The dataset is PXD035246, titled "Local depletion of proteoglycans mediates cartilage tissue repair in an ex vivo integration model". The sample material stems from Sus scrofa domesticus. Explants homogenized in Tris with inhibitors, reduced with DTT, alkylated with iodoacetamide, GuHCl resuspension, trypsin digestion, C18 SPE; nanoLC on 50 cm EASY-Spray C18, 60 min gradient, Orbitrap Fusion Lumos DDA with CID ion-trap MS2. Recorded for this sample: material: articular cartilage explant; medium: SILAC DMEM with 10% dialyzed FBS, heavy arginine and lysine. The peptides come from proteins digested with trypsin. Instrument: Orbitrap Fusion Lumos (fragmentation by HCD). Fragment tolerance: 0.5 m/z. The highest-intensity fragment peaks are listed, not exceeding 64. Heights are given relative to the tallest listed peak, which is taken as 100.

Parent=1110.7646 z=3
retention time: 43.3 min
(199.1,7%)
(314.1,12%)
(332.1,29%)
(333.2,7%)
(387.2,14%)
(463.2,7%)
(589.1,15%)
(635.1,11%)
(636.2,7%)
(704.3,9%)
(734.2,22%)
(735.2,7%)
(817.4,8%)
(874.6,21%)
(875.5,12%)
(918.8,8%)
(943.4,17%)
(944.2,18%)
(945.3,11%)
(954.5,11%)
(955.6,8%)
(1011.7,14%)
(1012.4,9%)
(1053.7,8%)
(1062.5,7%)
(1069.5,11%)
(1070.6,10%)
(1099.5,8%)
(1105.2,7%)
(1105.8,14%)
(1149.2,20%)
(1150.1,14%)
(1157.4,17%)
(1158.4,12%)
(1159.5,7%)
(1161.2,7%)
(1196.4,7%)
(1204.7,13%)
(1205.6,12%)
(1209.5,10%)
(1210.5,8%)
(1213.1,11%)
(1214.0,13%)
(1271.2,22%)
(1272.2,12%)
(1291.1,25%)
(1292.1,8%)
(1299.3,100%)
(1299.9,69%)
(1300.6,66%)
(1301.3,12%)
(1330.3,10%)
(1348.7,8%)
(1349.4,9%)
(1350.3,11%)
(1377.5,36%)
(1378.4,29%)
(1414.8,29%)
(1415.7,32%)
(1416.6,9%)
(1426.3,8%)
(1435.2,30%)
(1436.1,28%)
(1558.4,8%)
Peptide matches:
- DTDMDGVGDQC(cam)DNC(cam)PLEHNPDQLDSDSDR(+10) [very high, 99%]
Theoretical neutral mass: 3329.2655 Da
Explained intensity: 40%
Bond coverage: 16 of 28
Order not shown by the fragments: D1-D3, G8-D9, C11-D12, P15-N19, P20-Q22, S27-R29
Ions assigned: y3 (387.2); y5 (589.1); y6 (704.3); y7 (817.4); y10 (1157.4); y15++ (874.6); y16++ (954.5); y17++ (1011.7); y19++ (1149.2); y20++ (1213.1); y22++ (1299.3); y23++ (1348.7); y24++ (1377.5); b3 (332.1); b4 (463.2); b6 (635.1); b7 (734.2); b25++ (1414.8); b2-H2O (199.1); b3-H2O (314.1); b7 isotope (735.2); y10 isotope (1158.4)